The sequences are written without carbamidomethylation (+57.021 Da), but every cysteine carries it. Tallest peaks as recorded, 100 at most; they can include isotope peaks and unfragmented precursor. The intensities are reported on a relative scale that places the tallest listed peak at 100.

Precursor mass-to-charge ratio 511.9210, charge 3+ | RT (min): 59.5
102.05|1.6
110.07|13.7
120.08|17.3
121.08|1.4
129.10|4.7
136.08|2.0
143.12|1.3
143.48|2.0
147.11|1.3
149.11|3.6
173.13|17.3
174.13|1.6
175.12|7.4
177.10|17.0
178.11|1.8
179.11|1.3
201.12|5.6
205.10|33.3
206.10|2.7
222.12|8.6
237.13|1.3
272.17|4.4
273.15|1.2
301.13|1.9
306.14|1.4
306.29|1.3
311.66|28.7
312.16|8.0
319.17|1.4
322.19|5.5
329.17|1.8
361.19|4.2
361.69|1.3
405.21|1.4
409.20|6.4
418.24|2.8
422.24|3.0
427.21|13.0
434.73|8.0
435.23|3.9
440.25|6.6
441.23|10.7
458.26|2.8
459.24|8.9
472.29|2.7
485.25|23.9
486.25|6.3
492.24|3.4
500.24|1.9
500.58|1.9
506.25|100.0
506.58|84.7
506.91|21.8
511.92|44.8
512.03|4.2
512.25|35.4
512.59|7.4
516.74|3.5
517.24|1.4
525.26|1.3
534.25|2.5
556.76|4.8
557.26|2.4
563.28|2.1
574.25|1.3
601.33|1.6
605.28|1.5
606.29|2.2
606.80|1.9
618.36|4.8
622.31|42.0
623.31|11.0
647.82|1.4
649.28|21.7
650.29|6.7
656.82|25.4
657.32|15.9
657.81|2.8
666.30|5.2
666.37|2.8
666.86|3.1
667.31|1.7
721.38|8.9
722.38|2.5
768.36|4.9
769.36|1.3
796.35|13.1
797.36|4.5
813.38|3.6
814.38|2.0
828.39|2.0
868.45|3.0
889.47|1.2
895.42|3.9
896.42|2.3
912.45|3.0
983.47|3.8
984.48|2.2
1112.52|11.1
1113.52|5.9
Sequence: no peptide assigned
Observed mass: 1532.741 Da

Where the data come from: organism=Caenorhabditis elegans. Digestion protease: trypsin. Acquisition was done on Orbitrap Ascend.